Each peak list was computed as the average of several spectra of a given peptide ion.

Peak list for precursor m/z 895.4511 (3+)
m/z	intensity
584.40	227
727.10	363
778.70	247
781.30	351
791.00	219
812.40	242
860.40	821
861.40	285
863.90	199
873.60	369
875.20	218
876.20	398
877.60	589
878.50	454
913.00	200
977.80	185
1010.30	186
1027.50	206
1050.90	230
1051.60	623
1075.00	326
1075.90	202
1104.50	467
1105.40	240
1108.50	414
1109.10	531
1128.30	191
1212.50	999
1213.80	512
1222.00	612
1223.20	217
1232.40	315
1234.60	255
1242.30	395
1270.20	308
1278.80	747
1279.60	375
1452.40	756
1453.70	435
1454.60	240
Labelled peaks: 812.40 y6; 1027.50 y8; 1128.30 y9; 1242.30 y10; 1452.40 y12; 727.10 y12++; 791.00 y13++; 913.00 y15++; 977.80 y16++; 1050.90 y17++; 1108.50 y18++; 1222.00 y20++; 1278.80 y21++; 860.40 b7; 1104.50 b9; 1232.40 b10; 778.70 b13++; 1075.00 b18++; 1212.50 b20++; 861.40 b7 isotope; 1105.40 b9 isotope
Putative peptide: KLNIDFEPFKPINTSQYLC(cam)DNK
How sure: near certain
Other possibilities: nothing close
Modifications: carbamidomethylation on C19
Molecular formula: C121H186N30O37S
Calculated monoisotopic mass: 2683.3316 Da
Cleavages seen: 14 of 21
Organism: Schizosaccharomyces pombe
Order taken from the database: N3-I4, P8-F9, P11-I12, S15-Q16, Y17-L18, C19-D20, N21-K22

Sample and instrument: Taxon: Schizosaccharomyces pombe. How were the ions fragmented? By CID. Fragments were measured at unit resolution, so match them within 0.5 m/z.